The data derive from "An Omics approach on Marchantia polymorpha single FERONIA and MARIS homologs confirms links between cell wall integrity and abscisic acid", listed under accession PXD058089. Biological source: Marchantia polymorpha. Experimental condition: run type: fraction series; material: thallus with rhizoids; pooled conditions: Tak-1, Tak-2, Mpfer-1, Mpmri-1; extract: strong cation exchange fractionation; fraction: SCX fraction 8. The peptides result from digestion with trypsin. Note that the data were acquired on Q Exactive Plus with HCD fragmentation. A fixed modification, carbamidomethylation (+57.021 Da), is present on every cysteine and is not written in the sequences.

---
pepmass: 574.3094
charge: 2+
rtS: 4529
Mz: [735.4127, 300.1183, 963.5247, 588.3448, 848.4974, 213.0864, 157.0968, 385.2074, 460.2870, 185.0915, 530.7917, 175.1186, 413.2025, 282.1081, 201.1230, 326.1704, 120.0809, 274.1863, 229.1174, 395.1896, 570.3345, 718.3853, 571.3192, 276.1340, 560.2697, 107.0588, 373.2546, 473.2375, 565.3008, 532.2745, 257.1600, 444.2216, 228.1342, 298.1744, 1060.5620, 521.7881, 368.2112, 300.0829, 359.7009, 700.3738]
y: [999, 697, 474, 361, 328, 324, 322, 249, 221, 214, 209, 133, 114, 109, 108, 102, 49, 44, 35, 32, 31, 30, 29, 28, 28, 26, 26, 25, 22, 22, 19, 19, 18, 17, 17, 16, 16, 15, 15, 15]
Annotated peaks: 120.0809 = imm. F, 157.0968 = a2, 175.1186 = y1, 185.0915 = b2, 201.1230 = int(DI-CO), 213.0864 = int(PD), 229.1174 = int(DI), 257.1600 = y2-NH3, 274.1863 = y2, 276.1340 = int(FQ), 282.1081 = b3-H2O, 300.1183 = b3, 326.1704 = int(PDI), 359.7009 = y6-NH3++, 368.2112 = y6++, 373.2546 = y3, 385.2074 = a4, 395.1896 = b4-H2O, 413.2025 = b4, 460.2870 = y4, 473.2375 = int(PDIF), 521.7881 = y9-H2O++, 530.7917 = y9++, 532.2745 = a5, 560.2697 = b5, 565.3008 = precursor-H2O++, 570.3345 = y5-H2O, 571.3192 = y5-NH3, 588.3448 = y5, 718.3853 = y6-NH3, 735.4127 = y6, 848.4974 = y7, 963.5247 = y8
Candidate sequences:
1. SPDIFQSVVR, high, 99%
Mods: none
Elemental formula: C51H82N14O16
Theoretical neutral mass: 1146.6033 Da
Share of listed intensity explained: 98%
Bonds covered: 9 of 9
Neutral mass: 1146.604 Da
Order not shown by the fragments: none